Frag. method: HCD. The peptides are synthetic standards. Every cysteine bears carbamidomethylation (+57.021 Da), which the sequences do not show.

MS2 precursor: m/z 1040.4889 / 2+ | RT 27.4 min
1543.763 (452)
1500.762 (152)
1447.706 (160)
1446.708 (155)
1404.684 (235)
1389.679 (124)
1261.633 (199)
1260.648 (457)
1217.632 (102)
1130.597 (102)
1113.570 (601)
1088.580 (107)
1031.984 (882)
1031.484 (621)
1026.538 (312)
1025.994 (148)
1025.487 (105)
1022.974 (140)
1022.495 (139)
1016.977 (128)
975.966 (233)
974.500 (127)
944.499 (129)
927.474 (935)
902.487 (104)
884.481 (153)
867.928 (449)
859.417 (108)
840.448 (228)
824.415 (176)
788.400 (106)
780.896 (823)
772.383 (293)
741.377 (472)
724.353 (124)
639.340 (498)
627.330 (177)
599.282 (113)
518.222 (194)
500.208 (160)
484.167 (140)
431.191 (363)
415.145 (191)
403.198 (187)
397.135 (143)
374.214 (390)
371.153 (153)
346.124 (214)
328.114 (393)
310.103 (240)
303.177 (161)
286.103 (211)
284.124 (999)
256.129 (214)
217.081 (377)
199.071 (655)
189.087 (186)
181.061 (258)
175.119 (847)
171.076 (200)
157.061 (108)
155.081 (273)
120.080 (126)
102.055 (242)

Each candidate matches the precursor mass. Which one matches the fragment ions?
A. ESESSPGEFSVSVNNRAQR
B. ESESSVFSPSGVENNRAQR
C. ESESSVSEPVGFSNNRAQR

A, which is ESESSPGEFSVSVNNRAQR. Count of matched b and y ions: 12 for A, 9 for B and 9 for C.

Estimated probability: 0.99
Peaks accounted for: 175.119 is y1, 303.177 is y2, 374.214 is y3, 944.499 is y8, 1130.597 is y10, 639.340 is y11 2+, 780.896 is y14 2+, 824.415 is y15 2+, 867.928 is y16 2+, 975.966 is y18 2+, 217.081 is b2, 346.124 is b3, 627.330 is y5-NH3, 741.377 is y6-NH3, 840.448 is y7-NH3, 927.474 is y8-NH3, 1026.538 is y9-NH3, 1113.570 is y10-NH3, 1260.648 is y11-NH3, 1389.679 is y12-NH3, 1446.708 is y13-NH3, 1543.763 is y14-NH3, 772.383 is y14-NH3 2+, 859.417 is y16-NH3 2+, 199.071 is b2-H2O, 328.114 is b3-H2O, 415.145 is b4-H2O, 102.055 is a1, 189.087 is a2, 1031.484 is parent-H2O 2+, 155.081 is int. PG, 284.124 is int. PGE, 371.153 is int. SPGE, 431.191 is int. PGEF, 518.222 is int. PGEFS, 120.080 is imm F, 1031.984 is parent-H2O 2+ isotope, 1447.706 is y13-NH3 isotope